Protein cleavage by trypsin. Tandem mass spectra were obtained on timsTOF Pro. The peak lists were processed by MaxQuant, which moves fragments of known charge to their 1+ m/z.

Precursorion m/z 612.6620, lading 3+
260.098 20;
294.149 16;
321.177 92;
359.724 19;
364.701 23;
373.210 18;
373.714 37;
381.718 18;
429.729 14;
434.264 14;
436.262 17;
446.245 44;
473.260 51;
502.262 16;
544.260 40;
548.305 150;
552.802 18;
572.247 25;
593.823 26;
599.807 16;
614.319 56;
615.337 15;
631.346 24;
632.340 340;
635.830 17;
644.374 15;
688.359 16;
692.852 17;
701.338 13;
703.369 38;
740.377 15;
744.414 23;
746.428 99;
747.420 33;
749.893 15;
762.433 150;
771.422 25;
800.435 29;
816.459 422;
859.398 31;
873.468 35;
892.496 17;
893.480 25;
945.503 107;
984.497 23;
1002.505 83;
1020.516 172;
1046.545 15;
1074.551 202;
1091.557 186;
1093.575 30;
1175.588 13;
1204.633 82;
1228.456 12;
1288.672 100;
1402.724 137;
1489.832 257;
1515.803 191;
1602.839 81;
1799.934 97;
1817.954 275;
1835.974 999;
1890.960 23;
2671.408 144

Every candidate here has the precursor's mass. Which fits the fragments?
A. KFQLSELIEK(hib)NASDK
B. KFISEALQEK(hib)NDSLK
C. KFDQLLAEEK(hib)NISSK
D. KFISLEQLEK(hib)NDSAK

Result: C, KFDQLLAEEK(hib)NISSK.

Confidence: 90%
Ions assigned:
parent	1835.97
b7	816.46
b5	632.34
b9	1074.55
b12	1515.80
y9	1091.56
y8	1020.52
y6	762.43
y5	548.31
b11	1402.72
b8	945.50
b10	1288.67
y3	321.18
y8-H2O	1002.51
y10	1204.63
b13	1602.84
b5-H2O	614.32
b8 2+	473.26
y7 2+	446.25
internal AEEK(hib)	544.26
y7-H2O	873.47
y10-H2O 2+	593.82
y6-H2O	744.41
b6-NH3 2+	364.70
y6 2+	381.72
b6 2+	373.21
b10-H2O 2+	635.83
b11-H2O 2+	692.85
a9	1046.55
b12-NH3 2+	749.89
y4	434.26